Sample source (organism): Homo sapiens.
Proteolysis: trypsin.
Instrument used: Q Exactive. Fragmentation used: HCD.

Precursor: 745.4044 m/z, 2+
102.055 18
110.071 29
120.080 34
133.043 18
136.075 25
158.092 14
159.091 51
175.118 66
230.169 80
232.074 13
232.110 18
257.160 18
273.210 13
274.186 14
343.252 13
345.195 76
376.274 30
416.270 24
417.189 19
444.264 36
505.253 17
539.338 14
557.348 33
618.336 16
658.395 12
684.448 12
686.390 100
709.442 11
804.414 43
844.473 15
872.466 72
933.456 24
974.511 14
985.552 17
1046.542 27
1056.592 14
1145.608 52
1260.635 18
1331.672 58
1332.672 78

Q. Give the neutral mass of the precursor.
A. Mass (neutral) 1488.794 Da, computed as (m/z − 1.00728) × 2.

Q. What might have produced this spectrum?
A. (tmt)-DVLEWIAC(cam)VR
Certainty: confident

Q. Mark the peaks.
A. b4 686.39, whole tag 230.17, b1 345.20, b5 872.47, y1 175.12, y9 1145.61, imm. W 159.09, y6 804.41, b2 444.26, b3 557.35, y8 1046.54, y7 933.46, a2 416.27, y3-17 417.19, y2-17 257.16, imm. C(cam) 133.04, imm. E 102.06, y4 505.25, b6 985.55, y5 618.34, a5 844.47, b3-18 539.34, y1-17 158.09, b7 1056.59, y2 274.19, int AC(cam) 232.07, a4 658.40